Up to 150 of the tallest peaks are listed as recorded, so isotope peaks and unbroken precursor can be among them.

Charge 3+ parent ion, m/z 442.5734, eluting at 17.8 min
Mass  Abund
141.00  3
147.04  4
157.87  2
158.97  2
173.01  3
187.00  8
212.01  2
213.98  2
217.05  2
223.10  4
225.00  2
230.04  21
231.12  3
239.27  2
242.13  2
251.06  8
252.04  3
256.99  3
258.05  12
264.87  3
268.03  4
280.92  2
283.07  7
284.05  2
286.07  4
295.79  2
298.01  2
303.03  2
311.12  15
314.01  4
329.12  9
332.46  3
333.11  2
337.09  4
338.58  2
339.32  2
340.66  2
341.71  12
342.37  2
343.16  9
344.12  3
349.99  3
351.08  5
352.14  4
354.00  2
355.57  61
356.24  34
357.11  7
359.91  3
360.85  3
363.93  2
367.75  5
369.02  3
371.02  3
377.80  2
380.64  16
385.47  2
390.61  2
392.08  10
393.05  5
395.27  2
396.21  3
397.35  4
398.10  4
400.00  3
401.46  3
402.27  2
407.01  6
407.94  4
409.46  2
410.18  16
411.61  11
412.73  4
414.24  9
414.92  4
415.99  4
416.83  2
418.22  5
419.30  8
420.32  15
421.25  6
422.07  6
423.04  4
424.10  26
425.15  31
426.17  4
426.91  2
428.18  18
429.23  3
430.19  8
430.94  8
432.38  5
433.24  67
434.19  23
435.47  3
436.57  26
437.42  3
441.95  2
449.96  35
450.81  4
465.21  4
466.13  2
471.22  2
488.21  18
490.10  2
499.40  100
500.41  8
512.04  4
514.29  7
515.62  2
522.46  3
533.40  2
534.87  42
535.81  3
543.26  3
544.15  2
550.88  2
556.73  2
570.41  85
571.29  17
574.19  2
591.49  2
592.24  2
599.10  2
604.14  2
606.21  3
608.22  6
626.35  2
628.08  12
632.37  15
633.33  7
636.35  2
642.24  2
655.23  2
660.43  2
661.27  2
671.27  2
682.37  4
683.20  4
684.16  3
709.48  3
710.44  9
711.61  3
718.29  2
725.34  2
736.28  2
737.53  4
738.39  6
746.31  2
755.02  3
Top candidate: ADAAVDTPAAKPAK - 0.99
PTMs: none | Chemical formula: C57H96N16O20 | Calculated mass: 1324.6987 Da | Error: -0.2 ppm | Explained intensity: 46% | Bonds covered: 8 of 13 | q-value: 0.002 | Order not shown by the fragments: P8-A9, A10-K14
Fragment annotation:
230.04	a3
258.05	b3
311.12	b4-H2O
329.12	b4
341.71	y7^2
380.64	y12^3
392.08	y8^2
410.18	b5-H2O
425.15	y4-H2O
426.17	y4-H2O isotope
428.18	b5
429.23	b5 isotope
433.24	b10-H2O^2
436.57	precursor-H2O^3
449.96	y9^2
499.40	y10^2
514.29	y5
534.87	y11^2
543.26	b6
570.41	y12^2
628.08	y13^2

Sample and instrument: The peptides result from digestion with trypsin. For these spectra the fragmentation method was CID. MS2 resolution: low (0.5 m/z tolerance).